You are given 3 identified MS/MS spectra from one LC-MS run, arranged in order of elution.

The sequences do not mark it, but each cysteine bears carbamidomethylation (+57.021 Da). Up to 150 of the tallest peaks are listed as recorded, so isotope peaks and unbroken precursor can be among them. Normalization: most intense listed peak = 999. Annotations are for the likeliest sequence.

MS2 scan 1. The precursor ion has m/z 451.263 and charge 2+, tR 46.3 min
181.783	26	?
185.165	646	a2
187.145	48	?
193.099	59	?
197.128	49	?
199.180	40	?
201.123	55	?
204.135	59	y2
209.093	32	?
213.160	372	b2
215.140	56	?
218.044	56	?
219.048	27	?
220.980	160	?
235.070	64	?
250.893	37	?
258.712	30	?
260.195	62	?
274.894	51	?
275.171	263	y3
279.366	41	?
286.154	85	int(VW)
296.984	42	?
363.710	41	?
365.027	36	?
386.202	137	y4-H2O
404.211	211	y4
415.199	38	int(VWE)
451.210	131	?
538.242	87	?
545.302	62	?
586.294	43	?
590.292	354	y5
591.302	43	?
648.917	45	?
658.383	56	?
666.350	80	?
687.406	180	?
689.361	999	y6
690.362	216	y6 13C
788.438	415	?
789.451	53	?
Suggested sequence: LVVWEAGK (0.99)
Formula: C43H68N10O11
Measured neutral mass: 900.511 Da

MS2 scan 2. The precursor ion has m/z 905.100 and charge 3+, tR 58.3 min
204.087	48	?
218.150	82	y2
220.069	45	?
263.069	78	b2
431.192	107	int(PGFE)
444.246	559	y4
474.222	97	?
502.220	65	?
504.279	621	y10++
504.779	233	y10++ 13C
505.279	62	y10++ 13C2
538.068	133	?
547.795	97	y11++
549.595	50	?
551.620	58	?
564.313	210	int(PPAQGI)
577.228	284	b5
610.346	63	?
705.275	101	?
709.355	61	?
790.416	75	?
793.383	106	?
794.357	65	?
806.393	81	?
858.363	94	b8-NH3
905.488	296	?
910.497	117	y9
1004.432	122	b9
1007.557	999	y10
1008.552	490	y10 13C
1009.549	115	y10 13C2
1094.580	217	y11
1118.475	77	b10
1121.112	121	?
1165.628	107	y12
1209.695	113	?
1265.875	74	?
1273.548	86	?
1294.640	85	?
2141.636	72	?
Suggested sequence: M[Oxidation]DSNIQGIENPGFEASPPAQGIPEAK (0.90)
Formula: C116H181N31O42S
Measured neutral mass: 2712.278 Da

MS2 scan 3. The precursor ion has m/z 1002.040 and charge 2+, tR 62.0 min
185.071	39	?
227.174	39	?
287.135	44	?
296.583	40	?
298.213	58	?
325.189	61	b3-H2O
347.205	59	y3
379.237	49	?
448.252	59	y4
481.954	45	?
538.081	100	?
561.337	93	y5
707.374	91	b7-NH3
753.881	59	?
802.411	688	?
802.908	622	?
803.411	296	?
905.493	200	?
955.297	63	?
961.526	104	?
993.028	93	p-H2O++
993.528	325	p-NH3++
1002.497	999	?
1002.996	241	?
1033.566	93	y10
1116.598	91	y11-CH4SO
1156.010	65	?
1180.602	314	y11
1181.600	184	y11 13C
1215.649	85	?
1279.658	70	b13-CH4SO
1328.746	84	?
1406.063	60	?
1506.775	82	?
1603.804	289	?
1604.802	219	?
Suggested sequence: QLTGPNLVM[Oxidation]QSTGVLTATR (0.90)
Formula: C84H147N25O29S
Measured neutral mass: 2002.065 Da

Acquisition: Sample source (organism): Homo sapiens. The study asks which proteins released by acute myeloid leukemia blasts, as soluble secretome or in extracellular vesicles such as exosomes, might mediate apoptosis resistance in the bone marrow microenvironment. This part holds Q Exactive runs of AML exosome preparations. Experimental condition: material: exosomes (extracellular vesicles) from AML blasts; clinical group: acute myeloid leukemia; method: LC-MS/MS, Q Exactive. Proteins were cut into peptides with trypsin. Frag. method: HCD.